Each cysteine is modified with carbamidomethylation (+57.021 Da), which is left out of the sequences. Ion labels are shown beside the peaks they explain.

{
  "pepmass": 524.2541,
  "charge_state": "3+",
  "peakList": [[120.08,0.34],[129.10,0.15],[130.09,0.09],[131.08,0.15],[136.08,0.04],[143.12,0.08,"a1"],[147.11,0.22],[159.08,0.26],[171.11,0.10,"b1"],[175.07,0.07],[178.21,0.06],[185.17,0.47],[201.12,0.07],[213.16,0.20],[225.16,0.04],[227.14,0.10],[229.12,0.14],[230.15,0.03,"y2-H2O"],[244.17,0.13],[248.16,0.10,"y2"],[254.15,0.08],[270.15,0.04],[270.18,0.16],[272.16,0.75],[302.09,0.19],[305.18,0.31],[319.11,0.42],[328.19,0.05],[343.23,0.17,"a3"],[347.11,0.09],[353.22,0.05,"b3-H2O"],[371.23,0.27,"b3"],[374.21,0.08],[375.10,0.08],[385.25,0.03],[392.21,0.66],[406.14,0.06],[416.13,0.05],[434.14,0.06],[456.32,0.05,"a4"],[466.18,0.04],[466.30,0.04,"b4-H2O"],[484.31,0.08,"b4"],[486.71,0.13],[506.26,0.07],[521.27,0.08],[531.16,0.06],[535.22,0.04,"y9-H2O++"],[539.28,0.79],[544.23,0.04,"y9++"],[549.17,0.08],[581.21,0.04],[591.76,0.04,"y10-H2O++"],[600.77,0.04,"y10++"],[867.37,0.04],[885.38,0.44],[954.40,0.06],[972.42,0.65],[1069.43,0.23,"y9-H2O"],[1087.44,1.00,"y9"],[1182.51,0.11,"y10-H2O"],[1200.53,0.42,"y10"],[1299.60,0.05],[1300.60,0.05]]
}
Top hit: (+42.01)-KLSIS(+79.97)N(+0.98)LNQMAKT [0.85]; alternatively something else [0.15]
Calculated monoisotopic mass: 1569.7474 Da
Precursor error: -4.4 ppm
Neutral mass: 1569.740 Da
Residues whose order the peaks leave open: L2-S3, S5-A11, K12-T13

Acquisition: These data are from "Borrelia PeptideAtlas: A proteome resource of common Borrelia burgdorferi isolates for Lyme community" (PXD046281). This sample is of Borreliella burgdorferi origin. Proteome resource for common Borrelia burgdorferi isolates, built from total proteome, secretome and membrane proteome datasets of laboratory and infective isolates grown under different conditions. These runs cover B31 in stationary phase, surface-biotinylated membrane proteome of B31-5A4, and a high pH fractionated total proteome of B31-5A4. The sample: run type: fraction series; strain: B31-5A4; extract: total proteome, high pH reversed-phase fractionation; fraction: fraction 3.